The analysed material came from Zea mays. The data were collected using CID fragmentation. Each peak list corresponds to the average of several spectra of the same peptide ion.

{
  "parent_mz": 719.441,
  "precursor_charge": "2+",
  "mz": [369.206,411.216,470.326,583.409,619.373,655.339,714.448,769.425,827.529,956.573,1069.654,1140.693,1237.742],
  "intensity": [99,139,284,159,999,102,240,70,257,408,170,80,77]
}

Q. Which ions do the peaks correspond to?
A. 470.326 y4, 583.409 y5 +L, 714.448 y6 +M, 827.529 y7 +L, 956.573 y8 +E, 1069.654 y9 +I, 1140.693 y10 +A, 1237.742 y11 +P, 619.373 y11++, 369.206 b4, 411.216 internal-PAIE, 655.339 internal-PAIELM

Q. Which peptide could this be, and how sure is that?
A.
#1 SLPAIELMLPLLK 99%